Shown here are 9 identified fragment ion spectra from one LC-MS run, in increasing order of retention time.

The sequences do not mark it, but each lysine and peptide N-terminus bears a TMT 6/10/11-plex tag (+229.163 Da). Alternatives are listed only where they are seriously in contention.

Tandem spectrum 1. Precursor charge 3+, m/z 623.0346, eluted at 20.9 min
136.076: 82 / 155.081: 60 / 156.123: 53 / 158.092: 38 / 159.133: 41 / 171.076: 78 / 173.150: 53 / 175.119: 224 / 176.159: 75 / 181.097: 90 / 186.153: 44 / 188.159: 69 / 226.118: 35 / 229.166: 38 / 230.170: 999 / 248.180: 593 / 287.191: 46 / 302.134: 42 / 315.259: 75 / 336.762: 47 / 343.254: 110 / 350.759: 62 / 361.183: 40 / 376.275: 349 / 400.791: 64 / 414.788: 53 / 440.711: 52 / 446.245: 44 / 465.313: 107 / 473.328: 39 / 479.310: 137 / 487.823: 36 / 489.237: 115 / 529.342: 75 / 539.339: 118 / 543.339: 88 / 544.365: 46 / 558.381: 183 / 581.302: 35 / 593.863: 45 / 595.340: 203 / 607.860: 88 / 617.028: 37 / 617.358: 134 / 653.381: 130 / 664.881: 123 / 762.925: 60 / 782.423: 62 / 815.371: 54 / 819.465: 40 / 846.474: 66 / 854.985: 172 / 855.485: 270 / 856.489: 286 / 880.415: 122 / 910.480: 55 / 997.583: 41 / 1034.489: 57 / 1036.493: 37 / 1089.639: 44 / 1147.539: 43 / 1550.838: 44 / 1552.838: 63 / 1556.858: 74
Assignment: LKQEQENYK [99%]
Mods: only the fixed ones
Monoisotopic mass: 1866.0819 Da
Error: +0.0 ppm
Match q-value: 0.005
From protein: Paramyosin (A0A286QYA2)
Protein positions: 692-700
Measured neutral mass: 1866.082 Da
Labelled peaks: 376.28 [y1], 539.34 [y2], 653.38 [y3], 782.42 [y4], 910.48 [y5], 762.93 [y8 2+], 343.25 [b1], 350.76 [b2 2+], 414.79 [b3 2+], 479.31 [b4 2+], 543.34 [b5 2+], 607.86 [b6 2+], 664.88 [b7 2+], 315.26 [a1], 617.03 [parent-H2O 3+], 617.36 [parent-NH3 3+], 136.08 [immonium Y], 230.17 [intact tag]

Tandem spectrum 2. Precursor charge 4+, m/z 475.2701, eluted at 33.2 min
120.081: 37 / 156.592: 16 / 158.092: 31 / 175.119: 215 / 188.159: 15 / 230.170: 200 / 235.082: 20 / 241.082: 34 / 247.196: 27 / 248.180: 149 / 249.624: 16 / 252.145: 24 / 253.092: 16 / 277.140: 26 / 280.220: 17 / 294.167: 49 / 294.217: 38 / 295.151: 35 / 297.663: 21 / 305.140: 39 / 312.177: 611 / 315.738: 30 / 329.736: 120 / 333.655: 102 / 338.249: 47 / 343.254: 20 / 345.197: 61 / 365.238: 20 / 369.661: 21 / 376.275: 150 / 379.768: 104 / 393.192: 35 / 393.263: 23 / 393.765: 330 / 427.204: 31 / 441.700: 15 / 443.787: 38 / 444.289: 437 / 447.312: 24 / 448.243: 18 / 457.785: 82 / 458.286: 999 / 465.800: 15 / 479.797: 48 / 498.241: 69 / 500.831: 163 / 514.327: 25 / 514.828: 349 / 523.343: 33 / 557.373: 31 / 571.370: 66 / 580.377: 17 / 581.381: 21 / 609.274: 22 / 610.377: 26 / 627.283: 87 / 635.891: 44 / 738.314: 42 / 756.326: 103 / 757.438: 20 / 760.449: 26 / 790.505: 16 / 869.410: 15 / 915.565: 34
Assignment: KAQQ[Deamidated]LIEEADHR as its M+1 isotope [85%]
Mods: deamidation on Q4
Monoisotopic mass: 1896.0471 Da
From protein: Paramyosin (A0A286QYA2)
Protein positions: 821-832
Measured neutral mass: 1897.051 Da (M+1 peak)
Labelled peaks: 175.12 [y1], 312.18 [y2], 156.59 [y2 2+], 427.20 [y3], 498.24 [y4], 249.62 [y4 2+], 627.28 [y5], 756.33 [y6], 869.41 [y7], 294.22 [b1 2+], 329.74 [b2 2+], 393.77 [b3 2+], 915.57 [b4], 458.29 [b4 2+], 514.83 [b5 2+], 571.37 [b6 2+], 635.89 [b7 2+], 158.09 [y1-NH3], 294.17 [y2-H2O], 295.15 [y2-NH3], 609.27 [y5-H2O], 305.14 [y5-H2O 2+], 738.31 [y6-H2O], 369.66 [y6-H2O 2+], 253.09 [int. DH], 230.17 [intact tag]

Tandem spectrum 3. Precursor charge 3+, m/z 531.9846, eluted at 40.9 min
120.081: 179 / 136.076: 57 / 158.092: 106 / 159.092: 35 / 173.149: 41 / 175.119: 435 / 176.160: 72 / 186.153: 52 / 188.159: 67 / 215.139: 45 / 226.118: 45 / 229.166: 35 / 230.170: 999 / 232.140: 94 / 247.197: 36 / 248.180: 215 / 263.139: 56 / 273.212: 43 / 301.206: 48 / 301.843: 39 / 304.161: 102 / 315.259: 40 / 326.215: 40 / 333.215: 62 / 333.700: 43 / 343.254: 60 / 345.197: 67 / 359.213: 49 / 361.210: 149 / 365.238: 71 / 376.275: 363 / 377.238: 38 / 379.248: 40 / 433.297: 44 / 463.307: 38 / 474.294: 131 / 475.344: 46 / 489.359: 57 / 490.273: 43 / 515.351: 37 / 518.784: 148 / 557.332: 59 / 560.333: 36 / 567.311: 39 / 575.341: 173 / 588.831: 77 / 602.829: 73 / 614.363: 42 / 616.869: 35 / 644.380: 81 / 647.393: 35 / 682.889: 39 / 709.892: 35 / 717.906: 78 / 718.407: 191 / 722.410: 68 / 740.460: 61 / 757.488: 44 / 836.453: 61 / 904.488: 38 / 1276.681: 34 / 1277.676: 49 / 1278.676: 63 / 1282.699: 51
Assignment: MLTFNPQKR as its M+1 isotope [99%]
Mods: only the fixed ones
Monoisotopic mass: 1591.9274 Da
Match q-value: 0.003
From protein: Mitogen-activated protein kinase (A0A5J6A8W7)
Protein positions: 298-306
Measured neutral mass: 1592.932 Da (M+1 peak)
Labelled peaks: 175.12 [y1], 757.49 [y4], 379.25 [y4 2+], 616.87 [y8 2+], 361.21 [b1], 474.29 [b2], 575.34 [b3], 722.41 [b4], 836.45 [b5], 158.09 [y1-NH3], 515.35 [y2-NH3], 740.46 [y4-NH3], 557.33 [b3-H2O], 333.22 [a1], 120.08 [immonium F], 230.17 [intact tag]

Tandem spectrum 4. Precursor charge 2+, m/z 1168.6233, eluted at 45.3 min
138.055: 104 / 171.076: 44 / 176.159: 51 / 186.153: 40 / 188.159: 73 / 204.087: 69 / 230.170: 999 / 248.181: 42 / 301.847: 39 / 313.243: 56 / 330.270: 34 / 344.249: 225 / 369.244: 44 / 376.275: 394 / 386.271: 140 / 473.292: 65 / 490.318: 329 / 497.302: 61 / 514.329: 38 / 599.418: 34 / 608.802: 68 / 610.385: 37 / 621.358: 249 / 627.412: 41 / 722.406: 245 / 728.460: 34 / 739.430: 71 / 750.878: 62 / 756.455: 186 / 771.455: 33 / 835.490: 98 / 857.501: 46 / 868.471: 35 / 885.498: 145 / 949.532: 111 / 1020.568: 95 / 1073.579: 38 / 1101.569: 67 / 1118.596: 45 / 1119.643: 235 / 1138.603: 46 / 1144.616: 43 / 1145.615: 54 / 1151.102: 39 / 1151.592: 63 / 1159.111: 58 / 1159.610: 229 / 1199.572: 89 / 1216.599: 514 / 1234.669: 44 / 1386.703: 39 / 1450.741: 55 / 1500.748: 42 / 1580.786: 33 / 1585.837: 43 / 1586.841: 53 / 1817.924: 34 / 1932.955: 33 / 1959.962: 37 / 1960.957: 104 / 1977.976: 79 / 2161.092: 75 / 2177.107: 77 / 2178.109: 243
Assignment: RQIEESEDVANLTMNK as its M+1 isotope [99%]
Mods: only the fixed ones
Monoisotopic mass: 2334.2255 Da
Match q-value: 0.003
From protein: Paramyosin (A0A286QYA2)
Protein positions: 803-818
Measured neutral mass: 2335.232 Da (M+1 peak)
Labelled peaks: 376.28 [y1], 490.32 [y2], 621.36 [y3], 722.41 [y4], 835.49 [y5], 949.53 [y6], 1020.57 [y7], 1119.64 [y8], 1234.67 [y9], 1450.74 [y11], 386.27 [b1], 514.33 [b2], 627.41 [b3], 756.46 [b4], 885.50 [b5], 1101.57 [b7], 1216.60 [b8], 608.80 [b8 2+], 1386.70 [b10], 1500.75 [b11], 750.88 [b11 2+], 1959.96 [b15], 473.29 [y2-NH3], 1932.96 [y15-NH3], 497.30 [b2-NH3], 610.39 [b3-NH3], 739.43 [b4-NH3], 868.47 [b5-NH3], 1199.57 [b8-NH3], 599.42 [a3], 728.46 [a4], 857.50 [a5], 1073.58 [a7], 1159.11 [parent-H2O 2+], 1159.61 [parent-NH3 2+], 230.17 [intact tag], 1960.96 [b15 isotope]

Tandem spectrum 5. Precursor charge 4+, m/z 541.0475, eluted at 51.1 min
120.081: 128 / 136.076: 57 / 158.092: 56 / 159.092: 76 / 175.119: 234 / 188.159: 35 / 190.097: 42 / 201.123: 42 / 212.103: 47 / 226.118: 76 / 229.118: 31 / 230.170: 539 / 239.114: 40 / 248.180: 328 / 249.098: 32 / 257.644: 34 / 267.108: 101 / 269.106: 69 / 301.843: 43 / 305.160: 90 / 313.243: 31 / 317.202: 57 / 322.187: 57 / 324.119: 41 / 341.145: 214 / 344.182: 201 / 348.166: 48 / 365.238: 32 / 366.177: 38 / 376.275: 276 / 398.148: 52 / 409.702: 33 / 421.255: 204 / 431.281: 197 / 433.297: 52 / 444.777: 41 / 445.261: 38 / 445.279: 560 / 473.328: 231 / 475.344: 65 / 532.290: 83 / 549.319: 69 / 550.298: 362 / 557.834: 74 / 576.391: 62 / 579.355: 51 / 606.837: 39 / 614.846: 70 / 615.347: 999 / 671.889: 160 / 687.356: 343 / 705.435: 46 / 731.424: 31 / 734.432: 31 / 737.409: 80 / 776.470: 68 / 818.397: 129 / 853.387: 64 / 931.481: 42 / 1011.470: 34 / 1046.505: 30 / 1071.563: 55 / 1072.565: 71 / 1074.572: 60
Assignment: SQSKPQDIMHEVFR as its M+1 isotope [99%]
Mods: only the fixed ones
Monoisotopic mass: 2159.1563 Da
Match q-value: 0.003
Measured neutral mass: 2160.161 Da (M+1 peak)
Labelled peaks: 175.12 [y1], 322.19 [y2], 421.26 [y3], 550.30 [y4], 687.36 [y5], 344.18 [y5 2+], 818.40 [y6], 409.70 [y6 2+], 931.48 [y7], 1046.51 [y8], 317.20 [b1], 445.26 [b2], 532.29 [b3], 445.28 [b4 2+], 557.83 [b6 2+], 615.35 [b7 2+], 671.89 [b8 2+], 737.41 [b9 2+], 158.09 [y1-NH3], 305.16 [y2-NH3], 549.32 [b6-NH3 2+], 606.84 [b7-NH3 2+], 201.12 [int. DI-CO], 226.12 [int. PQ], 229.12 [int. DI], 239.11 [int. HE-CO], 249.10 [int. HE-H2O], 267.11 [int. HE], 269.11 [int. MH], 341.15 [int. PQD], 348.17 [int. HEV-H2O], 366.18 [int. HEV], 398.15 [int. MHE], 120.08 [immonium F], 230.17 [intact tag]

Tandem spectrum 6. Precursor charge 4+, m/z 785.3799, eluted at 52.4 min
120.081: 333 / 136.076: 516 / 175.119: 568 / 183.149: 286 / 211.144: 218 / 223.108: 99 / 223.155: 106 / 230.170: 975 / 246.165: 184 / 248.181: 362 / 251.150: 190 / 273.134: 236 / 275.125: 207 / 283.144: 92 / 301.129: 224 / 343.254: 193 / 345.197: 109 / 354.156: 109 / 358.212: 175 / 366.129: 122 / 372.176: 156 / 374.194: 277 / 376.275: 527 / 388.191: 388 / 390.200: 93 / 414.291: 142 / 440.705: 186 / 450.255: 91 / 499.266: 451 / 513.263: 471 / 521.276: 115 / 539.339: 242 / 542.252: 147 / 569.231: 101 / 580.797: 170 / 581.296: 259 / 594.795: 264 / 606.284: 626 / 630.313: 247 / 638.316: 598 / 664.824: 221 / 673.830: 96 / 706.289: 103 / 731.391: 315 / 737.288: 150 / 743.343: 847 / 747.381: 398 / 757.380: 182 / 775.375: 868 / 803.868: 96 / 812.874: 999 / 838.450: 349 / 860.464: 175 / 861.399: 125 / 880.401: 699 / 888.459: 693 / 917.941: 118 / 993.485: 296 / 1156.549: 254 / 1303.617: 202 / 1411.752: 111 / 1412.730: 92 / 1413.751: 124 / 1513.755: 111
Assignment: YGMGHLHYASYDPIFYIHHSQTDR as its M+1 isotope [99%]
Mods: only the fixed ones
Monoisotopic mass: 3136.4817 Da
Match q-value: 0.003
From protein: Hemocyanin type 1 (A0A7R6RYX0)
Protein positions: 1879-1902
Measured neutral mass: 3137.490 Da (M+1 peak)
Labelled peaks: 175.12 [y1], 606.28 [y5], 743.34 [y6], 372.18 [y6 2+], 880.40 [y7], 440.71 [y7 2+], 993.49 [y8], 1156.55 [y9], 1303.62 [y10], 1513.76 [y12], 757.38 [y12 2+], 450.26 [b2], 581.30 [b3], 638.32 [b4], 775.38 [b5], 388.19 [b5 2+], 888.46 [b6], 513.26 [b7 2+], 594.80 [b8 2+], 630.31 [b9 2+], 673.83 [b10 2+], 812.87 [b12 2+], 542.25 [b12 3+], 861.40 [b13 2+], 917.94 [b14 2+], 664.82 [b10-H2O 2+], 803.87 [b12-H2O 2+], 747.38 [a5], 860.46 [a6], 183.15 [int. PI-CO], 211.14 [int. PI], 223.16 [int. HL-CO], 251.15 [int. HL], 273.13 [int. HY-CO], 275.13 [int. HH], 301.13 [int. HY], 358.21 [int. PIF], 366.13 [int. SYD], 521.28 [int. PIFY], 120.08 [immonium F], 136.08 [immonium Y], 230.17 [intact tag]

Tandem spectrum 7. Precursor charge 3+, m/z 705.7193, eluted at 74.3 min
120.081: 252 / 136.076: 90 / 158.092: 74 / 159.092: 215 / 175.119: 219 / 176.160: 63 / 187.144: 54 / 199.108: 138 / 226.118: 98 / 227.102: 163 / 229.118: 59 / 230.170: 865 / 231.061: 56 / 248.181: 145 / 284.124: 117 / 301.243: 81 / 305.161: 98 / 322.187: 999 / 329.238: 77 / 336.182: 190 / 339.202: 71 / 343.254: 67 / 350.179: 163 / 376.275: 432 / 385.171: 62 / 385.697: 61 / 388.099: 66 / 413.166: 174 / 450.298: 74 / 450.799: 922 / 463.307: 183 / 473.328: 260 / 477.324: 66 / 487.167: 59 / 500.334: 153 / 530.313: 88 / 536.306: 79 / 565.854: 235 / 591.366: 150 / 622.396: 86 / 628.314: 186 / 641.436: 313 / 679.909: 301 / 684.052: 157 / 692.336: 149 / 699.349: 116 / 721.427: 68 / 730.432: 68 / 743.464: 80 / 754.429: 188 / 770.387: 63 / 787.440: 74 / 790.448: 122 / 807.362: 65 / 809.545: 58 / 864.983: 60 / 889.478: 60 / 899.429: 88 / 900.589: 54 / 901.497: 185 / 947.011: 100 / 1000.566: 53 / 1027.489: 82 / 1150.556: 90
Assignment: VKVDVMLDTAM[Oxidation]DFR as its M+1 isotope [99%]
Mods: oxidation on M11
Monoisotopic mass: 2113.1317 Da
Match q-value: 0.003
From protein: glutathione transferase (B3VDE4)
Protein positions: 94-107
Measured neutral mass: 2114.136 Da (M+1 peak)
Labelled peaks: 175.12 [y1], 322.19 [y2], 329.24 [b1], 900.59 [b4], 450.80 [b4 2+], 500.33 [b5 2+], 565.85 [b6 2+], 622.40 [b7 2+], 679.91 [b8 2+], 730.43 [b9 2+], 158.09 [y1-NH3], 305.16 [y2-NH3], 692.34 [y6-CH4SO], 807.36 [y7-CH4SO], 1150.56 [y10-CH4SO], 721.43 [b9-H2O 2+], 301.24 [a1], 684.05 [parent-CH4SO 3+], 120.08 [immonium F], 230.17 [intact tag]

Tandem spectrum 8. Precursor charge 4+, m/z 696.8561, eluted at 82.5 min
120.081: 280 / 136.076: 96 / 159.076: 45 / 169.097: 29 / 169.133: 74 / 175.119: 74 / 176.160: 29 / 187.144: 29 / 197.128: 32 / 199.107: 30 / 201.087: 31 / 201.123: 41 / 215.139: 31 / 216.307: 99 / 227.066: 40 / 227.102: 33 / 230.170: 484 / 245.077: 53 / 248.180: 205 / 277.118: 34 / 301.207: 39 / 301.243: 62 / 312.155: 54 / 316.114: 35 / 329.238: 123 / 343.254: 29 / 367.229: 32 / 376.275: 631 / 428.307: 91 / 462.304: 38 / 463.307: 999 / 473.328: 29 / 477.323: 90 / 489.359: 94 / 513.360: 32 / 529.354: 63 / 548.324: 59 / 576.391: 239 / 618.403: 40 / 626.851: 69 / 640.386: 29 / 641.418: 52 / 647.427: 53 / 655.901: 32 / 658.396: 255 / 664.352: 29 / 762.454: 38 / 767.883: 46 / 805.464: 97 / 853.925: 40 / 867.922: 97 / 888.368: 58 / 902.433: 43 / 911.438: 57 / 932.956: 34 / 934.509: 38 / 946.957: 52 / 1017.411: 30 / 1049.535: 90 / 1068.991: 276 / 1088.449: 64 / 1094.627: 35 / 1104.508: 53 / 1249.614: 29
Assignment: VVTEFEDAEERAESAEN[Deamidated]ALSK as its M+1 isotope [90%]
Mods: deamidation on N17
Monoisotopic mass: 2782.3914 Da
From protein: Myosin heavy chain (D2DS60)
Protein positions: 14-34
Measured neutral mass: 2783.395 Da (M+1 peak)
Labelled peaks: 376.28 [y1], 463.31 [y2], 576.39 [y3], 647.43 [y4], 762.45 [y5], 329.24 [b1], 428.31 [b2], 529.35 [b3], 658.40 [b4], 805.46 [b5], 934.51 [b6], 1049.54 [b7], 1249.61 [b9], 767.88 [b11 2+], 867.92 [b13 2+], 911.44 [b14 2+], 946.96 [b15 2+], 1068.99 [b17 2+], 1104.51 [b18 2+], 640.39 [b4-H2O], 902.43 [b14-H2O 2+], 301.24 [a1], 159.08 [int. SA], 201.09 [int. AE], 201.12 [int. VT], 227.07 [int. ED-H2O], 245.08 [int. ED], 277.12 [int. EF], 316.11 [int. EDA], 120.08 [immonium F], 230.17 [intact tag]

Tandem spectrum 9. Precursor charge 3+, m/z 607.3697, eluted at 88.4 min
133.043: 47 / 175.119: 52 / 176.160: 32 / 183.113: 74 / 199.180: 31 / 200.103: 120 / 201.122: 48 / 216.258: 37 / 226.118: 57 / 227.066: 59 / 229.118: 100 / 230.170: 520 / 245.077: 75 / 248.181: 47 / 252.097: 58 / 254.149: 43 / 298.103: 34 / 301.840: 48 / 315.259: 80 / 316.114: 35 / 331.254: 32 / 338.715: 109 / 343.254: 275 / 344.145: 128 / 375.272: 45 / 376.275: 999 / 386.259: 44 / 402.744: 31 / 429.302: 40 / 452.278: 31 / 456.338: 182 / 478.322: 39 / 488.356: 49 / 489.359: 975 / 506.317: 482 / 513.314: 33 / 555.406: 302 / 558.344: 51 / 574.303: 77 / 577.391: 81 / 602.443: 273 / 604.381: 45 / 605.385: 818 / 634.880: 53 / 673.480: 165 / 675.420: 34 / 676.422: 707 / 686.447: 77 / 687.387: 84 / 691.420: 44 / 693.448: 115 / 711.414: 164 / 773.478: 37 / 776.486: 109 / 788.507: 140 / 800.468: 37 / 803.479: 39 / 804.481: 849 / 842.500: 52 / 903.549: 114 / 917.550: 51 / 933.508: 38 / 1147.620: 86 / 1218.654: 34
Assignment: LYVAQVEN[Deamidated]ALLK [99%]
Mods: deamidation on N8
Monoisotopic mass: 1819.0861 Da
Error: +0.7 ppm
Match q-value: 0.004
From protein: Hemocyanin type 1 (A0A7R6RYX0)
Protein positions: 1339-1350
Measured neutral mass: 1819.087 Da
Labelled peaks: 376.28 [y1], 489.36 [y2], 602.44 [y3], 673.48 [y4], 788.51 [y5], 917.55 [y6], 343.25 [b1], 506.32 [b2], 605.39 [b3], 676.42 [b4], 804.48 [b5], 903.55 [b6], 1147.62 [b8], 1218.65 [b9], 315.26 [a1], 478.32 [a2], 577.39 [a3], 776.49 [a5], 200.10 [int. AQ], 201.12 [int. VE-CO], 227.07 [int. EN[Deamidated]-H2O], 229.12 [int. VE], 245.08 [int. EN[Deamidated]], 298.10 [int. EN[Deamidated]A-H2O], 316.11 [int. EN[Deamidated]A], 344.15 [int. VEN[Deamidated]], 230.17 [intact tag]

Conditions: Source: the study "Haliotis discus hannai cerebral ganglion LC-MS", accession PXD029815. Material from Haliotis discus hannai was analysed. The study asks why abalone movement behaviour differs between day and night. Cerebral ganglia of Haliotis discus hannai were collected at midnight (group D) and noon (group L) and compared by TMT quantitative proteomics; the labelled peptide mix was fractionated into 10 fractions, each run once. Conditions of this sample: run type: fraction series; material: cerebral ganglion; time of day: 00:00 (group D) and 12:00 (group L) mixed in TMT set. The enzyme used for digestion was trypsin. Fragmentation by HCD; spectra measured on LTQ FT.